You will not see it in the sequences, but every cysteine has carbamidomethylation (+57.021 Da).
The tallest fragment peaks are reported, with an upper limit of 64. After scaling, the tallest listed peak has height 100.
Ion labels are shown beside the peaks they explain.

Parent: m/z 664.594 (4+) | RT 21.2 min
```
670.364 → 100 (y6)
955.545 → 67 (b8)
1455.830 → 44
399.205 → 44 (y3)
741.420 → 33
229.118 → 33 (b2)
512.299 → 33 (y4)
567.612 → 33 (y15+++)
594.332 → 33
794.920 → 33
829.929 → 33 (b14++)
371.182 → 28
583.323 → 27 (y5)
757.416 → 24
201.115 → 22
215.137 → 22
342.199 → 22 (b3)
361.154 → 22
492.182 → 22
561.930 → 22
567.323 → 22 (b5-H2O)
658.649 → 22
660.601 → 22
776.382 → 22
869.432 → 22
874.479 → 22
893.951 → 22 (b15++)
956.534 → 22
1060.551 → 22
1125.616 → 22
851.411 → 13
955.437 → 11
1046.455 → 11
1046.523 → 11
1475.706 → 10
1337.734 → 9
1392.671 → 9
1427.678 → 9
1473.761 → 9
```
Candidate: EVLKDKELPYGEWAQQASALHSR (0.90)
Modified residues: none
Chemical formula: C118H183N33O37
Bonds covered: 9 of 22
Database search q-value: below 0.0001
Observed mass: 2654.347 Da

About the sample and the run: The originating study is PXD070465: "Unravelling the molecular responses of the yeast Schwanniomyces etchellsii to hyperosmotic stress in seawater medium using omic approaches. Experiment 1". Sample details: organism: Schwanniomyces etchellsii; strain: CECT 11406; material: yeast cells. Digestion was done with trypsin. What were the spectra measured on? TripleTOF 6600+.